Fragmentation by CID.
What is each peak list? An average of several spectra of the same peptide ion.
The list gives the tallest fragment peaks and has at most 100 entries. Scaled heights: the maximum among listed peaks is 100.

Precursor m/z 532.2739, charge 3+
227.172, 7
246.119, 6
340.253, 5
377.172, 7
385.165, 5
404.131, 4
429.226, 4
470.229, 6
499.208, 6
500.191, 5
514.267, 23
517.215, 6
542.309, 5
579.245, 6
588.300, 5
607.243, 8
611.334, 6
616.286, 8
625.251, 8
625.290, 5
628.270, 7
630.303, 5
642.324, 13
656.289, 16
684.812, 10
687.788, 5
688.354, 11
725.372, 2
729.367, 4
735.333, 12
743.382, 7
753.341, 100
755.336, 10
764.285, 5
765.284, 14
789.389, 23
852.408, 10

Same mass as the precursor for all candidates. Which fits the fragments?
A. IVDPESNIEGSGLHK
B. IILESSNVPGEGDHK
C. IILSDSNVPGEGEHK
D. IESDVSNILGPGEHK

Answer: C, IILSDSNVPGEGEHK. How many b and y ions does each candidate match? 1 for A, 4 for B, 11 for C and 1 for D.

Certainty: near certain
Fragment ions: {"227.172": "b2+", "340.253": "b3+", "377.172": "y7++", "404.131": "internal SDSN", "429.226": "internal ILSD", "470.229": "y4+", "542.309": "b5+", "607.243": "internal PGEGEH", "611.334": "b6-H2O+", "628.270": "y12++", "656.289": "y6+", "684.812": "y13++", "725.372": "b7-H2O+", "735.333": "y7-H2O+", "743.382": "b7+", "753.341": "y7+", "852.408": "y8+"}